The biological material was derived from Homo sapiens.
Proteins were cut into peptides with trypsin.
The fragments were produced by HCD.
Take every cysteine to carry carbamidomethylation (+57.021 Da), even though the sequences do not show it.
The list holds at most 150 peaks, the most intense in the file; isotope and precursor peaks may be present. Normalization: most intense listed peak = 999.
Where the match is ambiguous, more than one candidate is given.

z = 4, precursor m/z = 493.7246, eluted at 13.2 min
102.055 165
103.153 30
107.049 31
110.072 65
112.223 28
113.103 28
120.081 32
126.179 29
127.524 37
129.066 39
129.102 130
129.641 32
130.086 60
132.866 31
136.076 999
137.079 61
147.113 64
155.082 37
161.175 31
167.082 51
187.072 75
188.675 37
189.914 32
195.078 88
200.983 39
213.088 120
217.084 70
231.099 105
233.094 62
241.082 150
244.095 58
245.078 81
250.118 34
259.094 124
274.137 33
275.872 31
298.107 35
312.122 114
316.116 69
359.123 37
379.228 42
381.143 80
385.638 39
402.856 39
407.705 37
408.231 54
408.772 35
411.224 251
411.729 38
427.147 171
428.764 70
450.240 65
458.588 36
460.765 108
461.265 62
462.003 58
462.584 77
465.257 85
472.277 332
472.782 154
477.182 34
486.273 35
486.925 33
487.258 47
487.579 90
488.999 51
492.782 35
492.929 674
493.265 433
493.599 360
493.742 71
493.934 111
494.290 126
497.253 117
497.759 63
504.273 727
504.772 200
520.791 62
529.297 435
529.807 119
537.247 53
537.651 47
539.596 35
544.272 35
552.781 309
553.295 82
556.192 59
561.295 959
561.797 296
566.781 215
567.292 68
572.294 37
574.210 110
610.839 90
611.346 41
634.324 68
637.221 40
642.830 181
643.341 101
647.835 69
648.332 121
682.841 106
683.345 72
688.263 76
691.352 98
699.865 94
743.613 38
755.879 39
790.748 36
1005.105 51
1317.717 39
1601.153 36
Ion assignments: 147.113 = y1, 450.240 = y3, 411.224 = y6++, 460.765 = y7++, 504.273 = y8++, 561.295 = y9++, 642.830 = y10++, 699.865 = y11++, 259.094 = b2, 574.210 = b5, 129.102 = y1-H2O, 130.086 = y1-NH3, 379.228 = y6-CH4SO++, 428.764 = y7-CH4SO++, 472.277 = y8-CH4SO++, 529.297 = y9-CH4SO++, 552.781 = y9-NH3++, 634.324 = y10-NH3++, 691.352 = y11-NH3++, 241.082 = b2-H2O, 312.122 = b3-H2O, 427.147 = b4-H2O, 556.192 = b5-H2O, 102.055 = a1, 231.099 = a2, 187.072 = AD internal, 217.084 = DE-CO internal, 244.095 = EN internal, 245.078 = DE internal, 298.107 = EAD-H2O internal, 316.116 = EAD internal, 359.123 = DEN internal, 136.076 = immonium Y, 137.079 = immonium Y 13C, 411.729 = y6++ 13C, 461.265 = y7++ 13C, 472.782 = y8-CH4SO++ 13C, 504.772 = y8++ 13C, 561.797 = y9++ 13C
Top hit: EEADENYNSVNTRM(+15.99)RK (very high, 99%)
Matched intensity: 57%; Protein's organism: Homo sapiens; Residues whose order the peaks leave open: A3-E5, N11-R13, M14-R15